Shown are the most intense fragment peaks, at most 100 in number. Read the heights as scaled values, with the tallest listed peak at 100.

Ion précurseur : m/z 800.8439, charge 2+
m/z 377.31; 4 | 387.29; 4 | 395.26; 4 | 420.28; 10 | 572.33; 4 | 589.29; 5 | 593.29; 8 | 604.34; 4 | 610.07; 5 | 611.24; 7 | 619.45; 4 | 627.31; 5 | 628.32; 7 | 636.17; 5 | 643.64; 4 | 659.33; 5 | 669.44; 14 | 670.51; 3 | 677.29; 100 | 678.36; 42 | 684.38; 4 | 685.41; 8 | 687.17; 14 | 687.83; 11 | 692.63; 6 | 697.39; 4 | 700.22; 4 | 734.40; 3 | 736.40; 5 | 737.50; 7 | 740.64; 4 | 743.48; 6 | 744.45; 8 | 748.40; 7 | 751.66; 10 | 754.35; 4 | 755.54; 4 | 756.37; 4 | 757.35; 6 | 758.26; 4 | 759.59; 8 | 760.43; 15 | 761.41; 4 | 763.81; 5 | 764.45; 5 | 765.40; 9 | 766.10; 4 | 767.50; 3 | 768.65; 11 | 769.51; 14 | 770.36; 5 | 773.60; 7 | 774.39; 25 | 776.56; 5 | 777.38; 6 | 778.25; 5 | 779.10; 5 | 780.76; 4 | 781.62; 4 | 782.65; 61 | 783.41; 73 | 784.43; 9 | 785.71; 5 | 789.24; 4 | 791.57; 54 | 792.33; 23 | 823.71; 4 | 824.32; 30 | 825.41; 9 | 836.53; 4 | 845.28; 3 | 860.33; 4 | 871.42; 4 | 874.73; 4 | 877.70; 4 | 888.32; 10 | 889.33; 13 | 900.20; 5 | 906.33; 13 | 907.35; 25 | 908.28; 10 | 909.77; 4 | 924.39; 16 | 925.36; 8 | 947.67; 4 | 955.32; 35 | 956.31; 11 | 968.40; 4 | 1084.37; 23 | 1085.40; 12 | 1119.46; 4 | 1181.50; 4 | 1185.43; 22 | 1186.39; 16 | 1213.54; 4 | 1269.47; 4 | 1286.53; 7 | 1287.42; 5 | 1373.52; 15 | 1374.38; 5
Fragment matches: 420.28 [y3 +SWK], 677.29 [y5 +PC(+57.02)], 824.32 [y6 +M(+15.99)], 955.32 [y7 +M], 1084.37 [y8 +E], 1185.43 [y9 +T], 1286.53 [y10 +T], 1373.52 [y11 +S], 687.17 [y11^2+], 777.38 [b7], 924.39 [b8 +M(+15.99)], 1181.50 [b10 +PC(+57.02)], 659.33 [y5-H2O], 1269.47 [y10-NH3], 628.32 [b6-H2O], 906.33 [b8-H2O], 907.35 [b8-NH3], 791.57 [parent-H2O^2+], 678.36 [y5 iso1], 825.41 [y6 iso1], 908.28 [b8-NH3 iso1], 925.36 [b8 iso1], 956.31 [y7 iso1], 1085.40 [y8 iso1], 1186.39 [y9 iso1], 1287.42 [y10 iso1], 1374.38 [y11 iso1]
Suggested sequence: LNSTTEMM(+15.99)PC(+57.02)SWK, very high
Mods: oxidation on M8 and carbamidomethylation on C10
Precursor mass error: +0.1 ppm
Bond coverage: 8 of 12
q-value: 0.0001
Observed mass: 1599.673 Da
Residues the ladder does not order: L1-N2, P9-C10, S11-K13

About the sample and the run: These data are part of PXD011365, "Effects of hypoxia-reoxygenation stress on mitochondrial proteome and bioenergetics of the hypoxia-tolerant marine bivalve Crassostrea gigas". Source species: Magallana gigas. The sample: material: gill mitochondria; extract: phosphoprotein-enriched mitochondrial proteins. Proteolytic enzyme: trypsin. MS2 resolution: low (0.5 m/z tolerance).